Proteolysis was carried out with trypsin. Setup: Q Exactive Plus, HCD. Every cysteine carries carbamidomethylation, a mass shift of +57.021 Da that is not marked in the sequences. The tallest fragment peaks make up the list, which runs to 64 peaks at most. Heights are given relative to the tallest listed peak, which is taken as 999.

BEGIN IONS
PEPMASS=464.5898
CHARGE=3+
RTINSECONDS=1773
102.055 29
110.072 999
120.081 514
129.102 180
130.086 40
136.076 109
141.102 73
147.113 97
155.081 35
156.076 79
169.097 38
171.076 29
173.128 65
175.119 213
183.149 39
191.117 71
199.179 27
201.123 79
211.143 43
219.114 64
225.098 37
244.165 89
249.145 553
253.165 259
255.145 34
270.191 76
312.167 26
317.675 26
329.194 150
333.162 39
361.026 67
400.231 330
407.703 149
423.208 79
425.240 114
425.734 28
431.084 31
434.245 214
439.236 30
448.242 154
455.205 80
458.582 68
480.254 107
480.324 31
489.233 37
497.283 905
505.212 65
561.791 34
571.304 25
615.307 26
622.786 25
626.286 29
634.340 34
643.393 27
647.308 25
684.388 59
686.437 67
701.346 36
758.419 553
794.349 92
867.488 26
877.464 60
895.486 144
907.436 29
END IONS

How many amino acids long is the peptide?
Its length is 12 residues.

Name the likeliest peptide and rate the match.
  LRPLYN(+0.98)HPAGPR - 99%

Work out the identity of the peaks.
175.119 -> y1 +R; 329.194 -> y3 +GP; 400.231 -> y4 +A; 497.283 -> y5 +P; 249.145 -> y5^2; 634.340 -> y6 +H; 317.675 -> y6^2; 561.791 -> y10^2; 270.191 -> b2 +LR; 480.324 -> b4 +PL; 643.393 -> b5 +Y; 758.419 -> b6 +N(+0.98); 895.486 -> b7 +H; 448.242 -> b7^2; 255.145 -> y2-NH3; 312.167 -> y3-NH3; 480.254 -> y5-NH3; 253.165 -> b2-NH3; 877.464 -> b7-H2O; 439.236 -> b7-H2O^2; 867.488 -> a7; 458.582 -> precursor-H2O^3; 141.102 -> int PA-CO; 155.081 -> int GP; 169.097 -> int PA; 183.149 -> int PL-CO; 211.143 -> int PL; 489.233 -> int PLYN(+0.98); 110.072 -> immonium H; 136.076 -> immonium Y

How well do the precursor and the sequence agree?
The m/z calculates to 464.5896, so the error is +0.4 ppm.